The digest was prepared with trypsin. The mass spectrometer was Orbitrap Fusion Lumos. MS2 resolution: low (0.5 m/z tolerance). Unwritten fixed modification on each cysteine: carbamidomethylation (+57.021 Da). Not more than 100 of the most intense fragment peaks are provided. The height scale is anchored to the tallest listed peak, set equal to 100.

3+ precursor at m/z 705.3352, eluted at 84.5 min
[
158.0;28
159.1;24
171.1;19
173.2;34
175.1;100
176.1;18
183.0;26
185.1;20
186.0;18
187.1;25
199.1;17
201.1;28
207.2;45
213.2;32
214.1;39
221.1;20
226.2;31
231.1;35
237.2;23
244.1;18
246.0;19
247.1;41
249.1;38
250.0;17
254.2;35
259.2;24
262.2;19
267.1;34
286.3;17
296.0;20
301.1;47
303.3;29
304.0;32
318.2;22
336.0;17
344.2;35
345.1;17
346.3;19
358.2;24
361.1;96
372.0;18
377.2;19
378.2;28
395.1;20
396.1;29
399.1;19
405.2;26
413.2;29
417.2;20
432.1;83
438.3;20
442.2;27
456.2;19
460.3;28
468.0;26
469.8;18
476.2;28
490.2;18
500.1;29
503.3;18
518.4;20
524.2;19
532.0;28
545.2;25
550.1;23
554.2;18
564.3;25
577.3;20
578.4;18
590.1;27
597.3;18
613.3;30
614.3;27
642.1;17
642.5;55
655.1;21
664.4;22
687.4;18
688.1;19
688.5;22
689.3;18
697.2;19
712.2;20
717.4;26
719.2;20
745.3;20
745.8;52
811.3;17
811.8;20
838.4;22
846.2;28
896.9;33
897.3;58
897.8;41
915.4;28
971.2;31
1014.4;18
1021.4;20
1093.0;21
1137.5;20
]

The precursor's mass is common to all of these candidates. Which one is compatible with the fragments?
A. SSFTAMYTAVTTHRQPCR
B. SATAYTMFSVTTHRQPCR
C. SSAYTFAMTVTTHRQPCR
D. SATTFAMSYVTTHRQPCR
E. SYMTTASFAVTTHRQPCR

Answer: A, SSFTAMYTAVTTHRQPCR.

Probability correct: 0.99
Fragment annotation:
* 175.1 = y1 or b2
* 432.1 = y3
* 476.2 = b5-H2O
* 613.3 = y10²⁺
* 745.8 = y12²⁺
* 897.3 = y15²⁺